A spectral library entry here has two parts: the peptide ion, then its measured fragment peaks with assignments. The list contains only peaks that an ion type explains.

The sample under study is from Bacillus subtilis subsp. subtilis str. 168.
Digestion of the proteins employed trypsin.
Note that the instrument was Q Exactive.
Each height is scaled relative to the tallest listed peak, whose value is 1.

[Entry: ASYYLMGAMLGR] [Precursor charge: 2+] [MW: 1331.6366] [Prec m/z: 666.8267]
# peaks
• peak 131.081 0.035 = a2
• peak 136.076 1.000 = immonium Y
• peak 158.093 0.024 = y1-NH3
• peak 159.077 0.031 = b2
• peak 175.119 0.077 = y1
• peak 223.106 0.014 = int SY-CO
• peak 232.140 0.049 = y2
• peak 249.160 0.067 = int YL-CO
• peak 251.102 0.044 = int SY
• peak 260.106 0.035 = int MGA
• peak 277.155 0.029 = int YL
• peak 299.139 0.137 = int YY-CO
• peak 304.129 0.321 = b3-H2O
• peak 322.142 0.094 = b3
• peak 327.133 0.089 = int YY
• peak 345.227 0.015 = y3
• peak 414.164 0.019 = int SYY
• peak 457.207 0.030 = a4
• peak 476.262 0.043 = y4
• peak 485.206 0.036 = b4
• peak 547.299 0.044 = y5
• peak 604.323 0.424 = y6
• peak 735.364 0.474 = y7
• peak 848.450 0.364 = y8
• peak 1011.513 0.173 = y9
• peak 1174.577 0.018 = y10
END
How sure: 0.99

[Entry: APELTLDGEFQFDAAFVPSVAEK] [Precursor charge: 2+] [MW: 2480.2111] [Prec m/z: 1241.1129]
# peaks
• peak 120.080 0.049 = immonium F
• peak 129.103 0.052 = y1-H2O
• peak 130.086 0.031 = y1-NH3
• peak 141.102 0.058 = a2
• peak 147.113 0.089 = y1
• peak 169.097 0.072 = b2
• peak 227.102 0.116 = int PE
• peak 243.133 0.024 = int EL
• peak 258.144 0.049 = y2-H2O
• peak 266.148 0.027 = int VPS-H2O
• peak 284.159 0.036 = int VPS
• peak 298.140 0.131 = b3
• peak 340.187 0.080 = int PEL
• peak 347.192 0.085 = y3
• peak 355.196 0.061 = int PSVA
• peak 383.229 0.074 = a4
• peak 411.223 0.061 = b4
• peak 446.257 0.035 = y4
• peak 494.262 0.070 = b5-H2O
• peak 512.275 0.043 = b5
• peak 612.336 0.025 = y6-H2O
• peak 630.345 1.000 = y6
• peak 669.342 0.039 = int PELTLD
• peak 729.412 0.117 = y7
• peak 740.381 0.076 = b7
• peak 1280.640 0.040 = y12
END
How sure: 0.99

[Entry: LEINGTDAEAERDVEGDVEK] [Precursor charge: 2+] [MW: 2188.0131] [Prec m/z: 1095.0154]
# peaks
• peak 129.103 0.024 = y1-H2O
• peak 130.087 0.026 = y1-NH3
• peak 147.113 0.057 = y1
• peak 215.139 0.025 = a2
• peak 243.134 0.122 = b2
• peak 258.146 0.045 = y2-H2O
• peak 276.155 0.050 = y2
• peak 356.222 0.016 = b3
• peak 375.225 0.052 = y3
• peak 547.274 0.034 = y5
• peak 676.319 0.015 = y6
• peak 860.389 0.014 = y16++
• peak 917.401 0.018 = y17++
• peak 1038.469 0.010 = y19++
• peak 1046.514 0.019 = y9
• peak 1414.656 0.014 = b13
• peak 1446.678 0.021 = y13
• peak 1561.694 0.010 = y14
• peak 1642.759 0.030 = b15
• peak 1719.761 0.012 = y16
• peak 1814.805 0.047 = b17
• peak 1833.806 0.012 = y17
• peak 1913.880 0.016 = b18
• peak 1946.901 0.071 = y18
• peak 2189.028 1.000 = parent
END
How sure: 0.99

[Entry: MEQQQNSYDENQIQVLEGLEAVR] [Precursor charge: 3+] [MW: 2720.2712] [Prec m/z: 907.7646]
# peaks
• peak 101.071 0.303 = immonium Q
• peak 136.076 0.122 = immonium Y
• peak 175.119 0.343 = y1
• peak 200.139 0.109 = int QV-CO
• peak 227.064 0.042 = int DE-H2O
• peak 228.133 0.114 = int QV
• peak 233.095 0.072 = a2
• peak 242.150 0.129 = int QI
• peak 243.108 0.204 = int QN
• peak 243.133 0.058 = int LE
• peak 245.075 0.086 = int DE
• peak 257.124 0.120 = int QQ
• peak 261.090 0.120 = b2
• peak 274.185 0.092 = y2
• peak 341.219 0.070 = int IQV
• peak 345.224 0.190 = y3
• peak 389.148 0.158 = b3
• peak 474.267 0.198 = y4
• peak 487.179 0.087 = int DENQ
• peak 517.207 0.113 = b4
• peak 548.314 0.060 = y10-H2O++
• peak 587.356 0.072 = y5
• peak 644.373 0.744 = y6
• peak 645.267 0.144 = b5
• peak 742.277 0.049 = b6-NH3
• peak 773.414 0.657 = y7
• peak 886.496 0.728 = y8
• peak 985.574 0.335 = y9
• peak 1095.614 0.056 = y10-H2O
• peak 1096.602 0.112 = y10-NH3
• peak 1113.627 1.000 = y10
• peak 1226.709 0.154 = y11
END
How sure: 0.99